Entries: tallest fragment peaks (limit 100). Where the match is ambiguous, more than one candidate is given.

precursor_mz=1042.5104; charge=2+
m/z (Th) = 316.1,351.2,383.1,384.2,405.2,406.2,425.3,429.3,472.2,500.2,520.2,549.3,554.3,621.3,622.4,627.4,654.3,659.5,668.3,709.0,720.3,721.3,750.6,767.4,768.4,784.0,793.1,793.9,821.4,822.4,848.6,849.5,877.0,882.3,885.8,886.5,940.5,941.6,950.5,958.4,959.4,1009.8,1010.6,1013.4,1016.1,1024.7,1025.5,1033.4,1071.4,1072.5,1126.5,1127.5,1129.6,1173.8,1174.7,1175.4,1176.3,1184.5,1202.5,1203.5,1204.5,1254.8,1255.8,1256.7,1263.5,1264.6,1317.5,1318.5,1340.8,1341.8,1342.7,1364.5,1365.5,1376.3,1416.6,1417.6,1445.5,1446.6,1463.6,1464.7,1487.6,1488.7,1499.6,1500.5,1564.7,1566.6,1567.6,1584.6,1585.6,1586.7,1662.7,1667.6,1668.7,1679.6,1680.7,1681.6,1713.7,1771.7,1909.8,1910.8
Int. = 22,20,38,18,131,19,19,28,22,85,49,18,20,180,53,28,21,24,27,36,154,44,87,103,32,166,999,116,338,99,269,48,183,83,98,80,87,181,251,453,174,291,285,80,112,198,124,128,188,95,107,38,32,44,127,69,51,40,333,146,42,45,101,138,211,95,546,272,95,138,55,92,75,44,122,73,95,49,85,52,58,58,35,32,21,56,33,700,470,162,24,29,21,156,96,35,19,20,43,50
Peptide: ALEE(+57.02)PAVDMLHTVTDMVR
Probability correct: 55%
Also possible: ALE(+57.02)EPAVDMLHTVTDMVR [15%]; anything else [30%]
The site of the modification is ambiguous.
Ion assignments, taking the likeliest candidate: 793.1 -> y14++; 1584.6 -> y14; 1317.5 -> y11; 1585.6 -> y14 iso1; 958.4 -> y8; 821.4 -> y7; 1202.5 -> y10; 1318.5 -> y11 iso1; 950.5 -> y16++; 1263.5 -> b11; 1071.4 -> y9; 877.0 -> y15-H2O++; 621.3 -> y5; 959.4 -> y8 iso1; 784.0 -> y14-H2O++; 1679.6 -> b15; 720.3 -> y6; 1203.5 -> y10 iso1; 405.2 -> y3; 1033.4 -> p-H2O++; 1416.6 -> y12; 1126.5 -> b10; 767.4 -> b7; 822.4 -> y7 iso1; 885.8 -> y15++; 1680.7 -> b15 iso1; 1264.6 -> b11 iso1; 1445.5 -> b13-H2O; 1072.5 -> y9 iso1; 1364.5 -> b12; 1463.6 -> b13; 500.2 -> b4; 882.3 -> b8; 1013.4 -> b9; 1365.5 -> b12 iso1; 1417.6 -> y12 iso1; 1487.6 -> y13; 1488.7 -> y13 iso1; 1566.6 -> y14-H2O; 622.4 -> y5 iso1; 1464.7 -> b13 iso1; 1910.8 -> b17 iso1; 1446.6 -> b13-H2O iso1; 520.2 -> y4; 721.3 -> y6 iso1; 1909.8 -> b17; 1184.5 -> y10-H2O; 1127.5 -> b10 iso1; 709.0 -> y12++; 768.4 -> b7 iso1; 668.3 -> b6; 1662.7 -> b15-NH3; 472.2 -> a4; 1564.7 -> b14; 406.2 -> y3 iso1

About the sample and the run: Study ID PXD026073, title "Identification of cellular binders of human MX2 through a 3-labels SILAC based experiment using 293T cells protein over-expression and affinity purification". Source species: Homo sapiens. Digested with trypsin. Spectra from LTQ Orbitrap Velos. Fragments were measured at unit resolution, so match them within 0.5 m/z.